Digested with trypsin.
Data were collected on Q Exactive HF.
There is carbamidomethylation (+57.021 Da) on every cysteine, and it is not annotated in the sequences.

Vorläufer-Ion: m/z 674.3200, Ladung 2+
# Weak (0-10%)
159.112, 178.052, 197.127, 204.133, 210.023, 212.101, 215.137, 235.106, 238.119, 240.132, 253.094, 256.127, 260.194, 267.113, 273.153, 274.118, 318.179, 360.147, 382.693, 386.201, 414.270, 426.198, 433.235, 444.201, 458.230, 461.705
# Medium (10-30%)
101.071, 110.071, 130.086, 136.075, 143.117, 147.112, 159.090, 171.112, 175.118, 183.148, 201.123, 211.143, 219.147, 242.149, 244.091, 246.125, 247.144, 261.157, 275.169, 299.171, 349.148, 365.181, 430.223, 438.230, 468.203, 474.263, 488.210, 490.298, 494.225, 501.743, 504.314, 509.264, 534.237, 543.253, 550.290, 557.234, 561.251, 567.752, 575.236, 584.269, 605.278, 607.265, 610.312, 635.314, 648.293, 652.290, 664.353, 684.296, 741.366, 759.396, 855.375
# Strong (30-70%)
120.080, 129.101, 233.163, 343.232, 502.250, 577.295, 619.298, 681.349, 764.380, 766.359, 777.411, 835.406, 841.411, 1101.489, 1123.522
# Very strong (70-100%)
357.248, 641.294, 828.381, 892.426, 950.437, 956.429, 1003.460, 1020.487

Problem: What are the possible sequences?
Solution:
- VFSWM[+15.9949]ATAYAGK: high, 99%

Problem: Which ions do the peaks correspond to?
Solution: y1 = 147.112; y2 = 204.133; y3 = 275.169; y4 = 438.230; y5 = 509.264; y6 = 610.312; y7 = 681.349; y8 = 828.381; y10 = 1101.489; b2 = 247.144; y1-18 = 129.101; y1-17 = 130.086; a2 = 219.147; imm. F = 120.080; imm. Y = 136.075; imm. W = 159.090

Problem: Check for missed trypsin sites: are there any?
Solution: No missed cleavages.

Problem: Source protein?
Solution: Cytochrome c oxidase subunit 1 (cox1, Q8LYW2, Polytomella parva), residues 314 to 325.

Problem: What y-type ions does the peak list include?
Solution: y1, y2, y3, y4, y5, y6, y7, y8 and y10.

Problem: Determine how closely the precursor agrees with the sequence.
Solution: Expected m/z 674.3237; deviation -5.5 ppm.